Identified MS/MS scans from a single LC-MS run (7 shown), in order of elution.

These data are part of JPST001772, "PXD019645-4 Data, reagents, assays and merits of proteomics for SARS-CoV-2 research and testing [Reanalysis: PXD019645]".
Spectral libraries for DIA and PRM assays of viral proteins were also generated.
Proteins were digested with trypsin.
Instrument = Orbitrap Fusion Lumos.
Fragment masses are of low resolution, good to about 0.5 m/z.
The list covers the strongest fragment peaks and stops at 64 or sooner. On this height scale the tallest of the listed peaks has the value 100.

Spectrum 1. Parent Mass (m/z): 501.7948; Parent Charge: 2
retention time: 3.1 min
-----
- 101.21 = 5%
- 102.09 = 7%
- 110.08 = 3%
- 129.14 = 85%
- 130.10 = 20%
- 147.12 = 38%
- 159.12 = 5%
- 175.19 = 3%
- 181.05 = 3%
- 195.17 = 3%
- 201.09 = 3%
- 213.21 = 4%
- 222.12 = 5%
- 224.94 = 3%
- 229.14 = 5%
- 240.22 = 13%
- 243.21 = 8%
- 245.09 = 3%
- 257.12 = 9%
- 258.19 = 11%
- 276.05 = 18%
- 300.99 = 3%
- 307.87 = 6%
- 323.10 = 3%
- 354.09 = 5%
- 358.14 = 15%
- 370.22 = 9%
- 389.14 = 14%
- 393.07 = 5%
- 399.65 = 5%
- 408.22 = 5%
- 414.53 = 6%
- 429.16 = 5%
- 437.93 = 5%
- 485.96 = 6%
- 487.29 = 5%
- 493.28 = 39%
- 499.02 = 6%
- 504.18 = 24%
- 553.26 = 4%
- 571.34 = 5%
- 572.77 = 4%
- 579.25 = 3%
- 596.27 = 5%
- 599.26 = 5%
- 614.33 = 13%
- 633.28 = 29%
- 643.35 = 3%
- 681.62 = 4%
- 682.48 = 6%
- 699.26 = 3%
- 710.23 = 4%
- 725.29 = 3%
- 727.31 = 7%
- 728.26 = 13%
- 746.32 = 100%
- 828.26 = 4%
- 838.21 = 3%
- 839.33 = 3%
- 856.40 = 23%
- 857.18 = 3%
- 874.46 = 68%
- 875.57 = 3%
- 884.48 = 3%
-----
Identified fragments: y1 at 147.12, y2 at 276.05, y3 at 389.14, y4 at 504.18, y5 at 633.28, y6 at 746.32, y7 at 874.46, b2 at 257.12, b3 at 370.22, b5 at 614.33, b6 at 727.31, b7 at 856.40, y6-H2O at 728.26, b2-NH3 at 240.22, b5-H2O at 596.27, b7-NH3 at 839.33, a2 at 229.14, y1-H2O or b2^2 at 129.14, y7 M+1 at 875.57
Best match: KKIEDLEK (confidence 99%)
Monoisotopic mass: 1001.5757 Da | Matched intensity: 65% | Bond coverage: 7 of 7 | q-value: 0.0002 | Precursor neutral mass: 1001.575 Da

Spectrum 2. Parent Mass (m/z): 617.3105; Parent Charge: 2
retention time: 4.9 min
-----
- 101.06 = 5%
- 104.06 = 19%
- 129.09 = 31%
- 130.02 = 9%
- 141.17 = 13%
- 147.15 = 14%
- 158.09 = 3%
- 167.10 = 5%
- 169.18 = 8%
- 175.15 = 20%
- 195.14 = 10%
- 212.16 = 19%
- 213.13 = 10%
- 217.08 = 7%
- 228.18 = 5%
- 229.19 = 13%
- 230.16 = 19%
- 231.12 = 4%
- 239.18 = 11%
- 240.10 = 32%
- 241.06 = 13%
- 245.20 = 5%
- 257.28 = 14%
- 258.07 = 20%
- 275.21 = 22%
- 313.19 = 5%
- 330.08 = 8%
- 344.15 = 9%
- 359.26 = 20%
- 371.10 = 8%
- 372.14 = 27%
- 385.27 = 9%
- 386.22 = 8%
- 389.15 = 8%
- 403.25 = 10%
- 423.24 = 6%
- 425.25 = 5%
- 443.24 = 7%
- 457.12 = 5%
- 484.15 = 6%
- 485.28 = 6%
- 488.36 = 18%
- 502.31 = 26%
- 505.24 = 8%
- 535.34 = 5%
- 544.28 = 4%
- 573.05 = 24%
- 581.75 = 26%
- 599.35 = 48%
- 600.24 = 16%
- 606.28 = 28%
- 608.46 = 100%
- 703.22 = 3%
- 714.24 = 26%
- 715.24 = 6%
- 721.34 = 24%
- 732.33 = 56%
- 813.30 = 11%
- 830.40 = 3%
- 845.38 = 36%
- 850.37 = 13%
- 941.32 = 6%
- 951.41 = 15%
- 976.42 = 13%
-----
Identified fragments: y1 at 147.15, y2 at 275.21, y3 at 403.25, y7 at 845.38, y7^2 at 423.24, y8 at 976.42, b2 at 258.07, b3 at 389.15, y1-H2O at 129.09, y2-H2O at 257.28, y3-H2O at 385.27, b2-H2O at 240.10, b3-H2O at 371.10, b3-NH3 at 372.14, b4-H2O at 484.15, b6-H2O at 714.24, b7-H2O at 813.30, b8-H2O at 941.32, a1 at 101.06, a2 at 230.16, y4 or b4 at 502.31, y5-H2O or b5-H2O at 599.35, y6 or b6 at 732.33, precursor-H2O^2 at 608.46, imm M at 104.06
Best match: QEMLDDVQKK (confidence 99%)
Monoisotopic mass: 1232.6071 Da | Matched intensity: 57% | Bond coverage: 5 of 9 | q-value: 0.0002 | Precursor neutral mass: 1232.606 Da

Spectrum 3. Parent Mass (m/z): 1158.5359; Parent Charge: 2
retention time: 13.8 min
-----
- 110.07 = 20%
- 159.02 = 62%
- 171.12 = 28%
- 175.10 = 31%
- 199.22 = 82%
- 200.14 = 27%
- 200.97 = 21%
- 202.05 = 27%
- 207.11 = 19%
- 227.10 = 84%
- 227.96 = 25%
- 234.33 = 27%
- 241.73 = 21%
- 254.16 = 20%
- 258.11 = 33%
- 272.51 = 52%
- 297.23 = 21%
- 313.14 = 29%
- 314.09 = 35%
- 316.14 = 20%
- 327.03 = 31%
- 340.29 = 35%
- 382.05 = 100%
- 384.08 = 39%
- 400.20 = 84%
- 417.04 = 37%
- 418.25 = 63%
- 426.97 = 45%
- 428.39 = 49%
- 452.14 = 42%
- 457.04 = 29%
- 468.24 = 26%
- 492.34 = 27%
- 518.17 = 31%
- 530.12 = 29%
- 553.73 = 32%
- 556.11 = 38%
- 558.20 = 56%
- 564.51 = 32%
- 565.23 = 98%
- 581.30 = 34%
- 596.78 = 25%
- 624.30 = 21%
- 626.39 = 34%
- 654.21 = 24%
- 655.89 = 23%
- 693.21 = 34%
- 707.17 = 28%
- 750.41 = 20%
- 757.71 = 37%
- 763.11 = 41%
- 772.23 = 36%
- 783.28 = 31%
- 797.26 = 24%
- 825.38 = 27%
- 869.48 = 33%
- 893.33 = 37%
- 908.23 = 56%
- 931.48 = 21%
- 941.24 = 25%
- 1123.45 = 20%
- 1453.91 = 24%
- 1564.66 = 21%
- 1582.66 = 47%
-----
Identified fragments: y1 at 175.10, y3 at 452.14, y4 at 565.23, y6 at 825.38, b2 at 227.10, b3 at 314.09, b5-NH3 at 468.24, b6-NH3 at 654.21, b7-NH3 at 783.28, a2 at 199.22, a4 at 400.20, imm W at 159.02
Best match: LLSNGWETASAVDM(ox)MELYNR (confidence 85%); alternatively LLSNGWETASAVDMM(ox)ELYNR (confidence 5%)
Localization is not certain.
Monoisotopic mass: 2315.0562 Da | Matched intensity: 27% | Bond coverage: 6 of 19 | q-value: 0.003 | Precursor neutral mass: 2315.057 Da

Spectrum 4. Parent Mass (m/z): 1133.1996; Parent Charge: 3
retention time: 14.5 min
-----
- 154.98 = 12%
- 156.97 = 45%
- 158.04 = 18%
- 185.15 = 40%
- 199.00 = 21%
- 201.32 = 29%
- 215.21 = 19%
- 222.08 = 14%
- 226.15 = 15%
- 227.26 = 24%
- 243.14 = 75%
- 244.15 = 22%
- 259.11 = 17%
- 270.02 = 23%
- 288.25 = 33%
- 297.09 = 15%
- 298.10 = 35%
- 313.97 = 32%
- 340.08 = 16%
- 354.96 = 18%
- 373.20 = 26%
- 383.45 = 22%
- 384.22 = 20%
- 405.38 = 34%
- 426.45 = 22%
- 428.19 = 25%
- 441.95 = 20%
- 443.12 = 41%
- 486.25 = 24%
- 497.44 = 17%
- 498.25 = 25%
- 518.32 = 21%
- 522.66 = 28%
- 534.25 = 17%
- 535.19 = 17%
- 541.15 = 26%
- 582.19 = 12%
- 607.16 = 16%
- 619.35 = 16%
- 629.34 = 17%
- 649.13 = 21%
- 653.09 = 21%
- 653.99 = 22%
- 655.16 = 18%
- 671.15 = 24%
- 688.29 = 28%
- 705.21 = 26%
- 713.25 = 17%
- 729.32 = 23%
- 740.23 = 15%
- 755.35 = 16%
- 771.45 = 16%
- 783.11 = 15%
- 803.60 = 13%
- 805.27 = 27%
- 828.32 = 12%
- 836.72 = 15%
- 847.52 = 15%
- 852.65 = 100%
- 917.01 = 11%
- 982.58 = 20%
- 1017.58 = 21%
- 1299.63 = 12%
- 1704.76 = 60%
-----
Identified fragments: y3 at 405.38, y4 at 534.25, y5 at 649.13, y14^2 at 852.65, y15^2 at 917.01, y22^2 at 1299.63, b2 at 243.14, b4 at 486.25, b6 at 729.32, y2-NH3 at 259.11, b3-NH3 at 340.08, a2 at 215.21
Best match: IENEENAIEAIELPEPEAMELERVDEEEK (confidence 90%)
Monoisotopic mass: 3396.5766 Da | Matched intensity: 24% | Bond coverage: 9 of 28 | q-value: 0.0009 | Precursor neutral mass: 3396.577 Da

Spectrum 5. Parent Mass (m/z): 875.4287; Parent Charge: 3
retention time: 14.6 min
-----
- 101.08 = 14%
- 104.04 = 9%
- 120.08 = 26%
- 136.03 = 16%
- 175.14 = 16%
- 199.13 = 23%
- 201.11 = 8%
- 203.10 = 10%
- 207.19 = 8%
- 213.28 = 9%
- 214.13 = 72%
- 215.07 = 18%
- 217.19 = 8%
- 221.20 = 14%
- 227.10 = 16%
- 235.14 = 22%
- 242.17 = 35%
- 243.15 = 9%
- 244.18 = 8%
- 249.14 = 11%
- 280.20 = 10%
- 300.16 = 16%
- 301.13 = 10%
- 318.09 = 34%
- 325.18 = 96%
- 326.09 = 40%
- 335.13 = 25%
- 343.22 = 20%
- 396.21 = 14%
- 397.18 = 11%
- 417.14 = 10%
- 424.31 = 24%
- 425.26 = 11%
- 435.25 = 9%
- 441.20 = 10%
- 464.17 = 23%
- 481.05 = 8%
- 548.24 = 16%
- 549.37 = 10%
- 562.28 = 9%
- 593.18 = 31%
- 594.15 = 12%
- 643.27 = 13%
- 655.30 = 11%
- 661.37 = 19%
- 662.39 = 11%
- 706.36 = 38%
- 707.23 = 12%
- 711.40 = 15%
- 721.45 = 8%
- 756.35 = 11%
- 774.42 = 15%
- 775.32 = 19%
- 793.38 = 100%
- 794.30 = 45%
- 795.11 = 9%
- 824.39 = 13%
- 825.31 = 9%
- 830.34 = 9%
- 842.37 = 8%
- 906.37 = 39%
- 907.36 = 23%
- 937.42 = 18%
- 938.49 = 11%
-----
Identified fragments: y1 at 175.14, y2 at 335.13, y3 at 464.17, y4 at 593.18, y5 at 706.36, y6 at 793.38, y7 at 906.37, b2 at 227.10, b5 at 562.28, b6 at 661.37, b7 at 774.42, y2-NH3 at 318.09, y6-H2O at 775.32, a2 at 199.13, imm M at 104.04, imm F at 120.08, imm Y at 136.03, y4 M+1 at 594.15, b6 M+1 at 662.39, y5 M+1 at 707.23, y6 M+1 at 794.30, y7 M+1 at 907.36
Best match: ILPHTVLYMADSETFISLEEC(cam)R (confidence 99%)
Monoisotopic mass: 2623.2662 Da | Matched intensity: 45% | Bond coverage: 11 of 21 | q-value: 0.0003 | Precursor neutral mass: 2623.264 Da

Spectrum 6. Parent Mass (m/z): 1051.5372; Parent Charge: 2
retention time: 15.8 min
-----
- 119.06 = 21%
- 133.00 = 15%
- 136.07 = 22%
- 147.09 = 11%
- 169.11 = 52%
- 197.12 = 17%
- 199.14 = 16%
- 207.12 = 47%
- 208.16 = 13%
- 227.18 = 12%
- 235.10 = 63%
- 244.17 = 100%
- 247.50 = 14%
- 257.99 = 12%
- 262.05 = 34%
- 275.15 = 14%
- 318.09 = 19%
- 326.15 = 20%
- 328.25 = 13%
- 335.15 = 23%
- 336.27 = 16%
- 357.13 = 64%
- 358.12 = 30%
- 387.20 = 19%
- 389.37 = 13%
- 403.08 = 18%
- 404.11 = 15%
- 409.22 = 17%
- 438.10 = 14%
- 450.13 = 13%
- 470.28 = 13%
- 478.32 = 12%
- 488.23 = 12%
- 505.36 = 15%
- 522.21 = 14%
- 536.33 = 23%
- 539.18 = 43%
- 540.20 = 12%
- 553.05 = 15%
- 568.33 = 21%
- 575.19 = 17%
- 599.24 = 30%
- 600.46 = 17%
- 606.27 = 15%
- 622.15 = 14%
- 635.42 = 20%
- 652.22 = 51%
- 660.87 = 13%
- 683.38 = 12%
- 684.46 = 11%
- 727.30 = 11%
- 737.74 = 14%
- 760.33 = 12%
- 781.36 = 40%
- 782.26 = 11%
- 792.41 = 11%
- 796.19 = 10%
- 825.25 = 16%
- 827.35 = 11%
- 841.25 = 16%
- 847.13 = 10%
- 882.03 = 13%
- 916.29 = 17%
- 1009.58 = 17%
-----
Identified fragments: y1 at 147.09, y2 at 244.17, y3 at 357.13, y4 at 470.28, y6 at 683.38, b2 at 235.10, y2-NH3 at 227.18, b3-H2O at 318.09, b4-H2O at 478.32, b5-H2O at 575.19, a2 at 207.12, imm Y at 136.07
Best match: AYTC(cam)PVC(cam)LEPEVVNLLPK (confidence 90%)
Monoisotopic mass: 2101.0588 Da | Matched intensity: 29% | Bond coverage: 6 of 17 | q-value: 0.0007 | Precursor neutral mass: 2101.060 Da

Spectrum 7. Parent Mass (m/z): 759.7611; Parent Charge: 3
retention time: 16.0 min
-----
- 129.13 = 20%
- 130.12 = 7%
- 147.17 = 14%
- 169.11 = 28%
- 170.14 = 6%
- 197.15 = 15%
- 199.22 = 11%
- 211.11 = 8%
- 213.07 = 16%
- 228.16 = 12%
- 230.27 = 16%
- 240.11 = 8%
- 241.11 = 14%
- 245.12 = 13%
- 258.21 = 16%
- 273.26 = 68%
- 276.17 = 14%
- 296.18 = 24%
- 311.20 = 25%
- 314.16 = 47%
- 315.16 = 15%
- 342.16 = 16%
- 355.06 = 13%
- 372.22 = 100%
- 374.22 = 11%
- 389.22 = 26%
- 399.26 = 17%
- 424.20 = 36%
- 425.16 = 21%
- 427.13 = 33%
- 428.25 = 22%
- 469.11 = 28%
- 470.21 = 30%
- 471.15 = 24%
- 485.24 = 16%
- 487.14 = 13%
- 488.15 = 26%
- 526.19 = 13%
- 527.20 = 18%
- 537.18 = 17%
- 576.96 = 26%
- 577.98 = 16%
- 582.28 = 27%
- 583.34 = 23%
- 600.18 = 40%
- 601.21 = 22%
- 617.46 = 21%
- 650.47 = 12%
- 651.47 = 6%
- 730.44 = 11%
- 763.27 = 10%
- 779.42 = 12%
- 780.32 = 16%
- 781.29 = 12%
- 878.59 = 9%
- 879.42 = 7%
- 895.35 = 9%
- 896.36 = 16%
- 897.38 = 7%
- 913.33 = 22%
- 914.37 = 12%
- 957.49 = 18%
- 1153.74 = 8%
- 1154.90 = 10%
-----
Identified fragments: y1 at 147.17, y3 at 374.22, y10^2 at 576.96, b3 at 372.22, b4 at 487.14, b5 at 600.18, b8 at 913.33, y4-H2O at 485.24, b2-H2O at 240.11, b2-NH3 at 241.11, b3-NH3 at 355.06, b4-H2O at 469.11, b4-NH3 at 470.21, b5-H2O at 582.28, b7-H2O at 780.32, b8-H2O at 895.35, b2 or y2-NH3 at 258.21, b8-NH3 or y16^2 at 896.36, b8 M+1 at 914.37
Best match: QENDIPTDLVPVNLLLEVKK (confidence 90%)
Monoisotopic mass: 2276.2628 Da | Matched intensity: 34% | Bond coverage: 7 of 19 | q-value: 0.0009 | Precursor neutral mass: 2276.261 Da